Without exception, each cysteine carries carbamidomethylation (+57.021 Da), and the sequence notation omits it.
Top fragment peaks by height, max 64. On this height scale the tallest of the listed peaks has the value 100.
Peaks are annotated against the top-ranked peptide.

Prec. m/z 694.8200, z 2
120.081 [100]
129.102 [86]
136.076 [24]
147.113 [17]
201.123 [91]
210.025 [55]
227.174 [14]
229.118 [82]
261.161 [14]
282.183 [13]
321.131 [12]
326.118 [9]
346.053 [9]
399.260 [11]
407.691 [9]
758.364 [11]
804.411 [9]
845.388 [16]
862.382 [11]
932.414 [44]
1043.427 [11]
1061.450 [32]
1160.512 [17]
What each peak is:
- 120.081: imm(F)
- 129.102: y1-H2O
- 147.113: y1
- 201.123: a2
- 229.118: b2
- 758.364: y6
- 845.388: y7
- 932.414: y8
- 1061.450: y9
- 1160.512: y10
Call: EVVESSAFDMFK
Chance of being right: 0.99
Monoisotopic mass: 1387.6330 Da; Error: -5.4 ppm; Matched intensity: 71%; Measured neutral mass: 1387.625 Da

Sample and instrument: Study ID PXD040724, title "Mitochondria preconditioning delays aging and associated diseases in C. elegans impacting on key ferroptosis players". Species of origin: Caenorhabditis elegans. Sample conditions: material: whole worms; extract: tryptic digest of worm lysate. Digestion of the proteins employed trypsin. Spectra were acquired on Q Exactive.